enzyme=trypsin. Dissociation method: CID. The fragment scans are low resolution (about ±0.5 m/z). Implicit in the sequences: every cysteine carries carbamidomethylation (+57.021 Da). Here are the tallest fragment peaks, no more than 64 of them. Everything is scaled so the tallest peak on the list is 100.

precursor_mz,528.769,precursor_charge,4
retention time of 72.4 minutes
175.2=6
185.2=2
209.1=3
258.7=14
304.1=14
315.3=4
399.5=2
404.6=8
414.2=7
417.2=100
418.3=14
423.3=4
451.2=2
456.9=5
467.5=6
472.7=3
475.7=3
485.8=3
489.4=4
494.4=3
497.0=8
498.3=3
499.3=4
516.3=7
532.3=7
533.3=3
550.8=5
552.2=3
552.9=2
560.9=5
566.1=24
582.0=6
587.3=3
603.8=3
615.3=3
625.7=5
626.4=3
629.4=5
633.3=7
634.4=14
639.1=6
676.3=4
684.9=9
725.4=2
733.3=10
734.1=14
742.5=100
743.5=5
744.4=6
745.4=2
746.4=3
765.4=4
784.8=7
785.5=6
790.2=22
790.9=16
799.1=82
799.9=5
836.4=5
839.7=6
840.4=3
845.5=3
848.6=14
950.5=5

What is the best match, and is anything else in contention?
#1 GYHYMLANLGFTDIVLER (prob. 99%)

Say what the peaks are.
742.5 [b13²⁺], 417.2 [y3], 799.1 [b14²⁺], 790.2 [b14-H2O²⁺ or b14-NH3²⁺], 848.6 [b15²⁺], 418.3 [y3 iso1], 304.1 [y2], 258.7 [y4²⁺], 634.4 [b11²⁺], 733.3 [b13-H2O²⁺], 684.9 [b12²⁺], 516.3 [y4], 532.3 [b9²⁺], 582.0 [y10²⁺], 175.2 [y1], 744.4 [y6], 629.4 [y5], 560.9 [b10²⁺], 836.4 [b7], 950.5 [b8], 765.4 [b6], 845.5 [y7], 498.3 [y4-H2O], 745.4 [y6 iso1]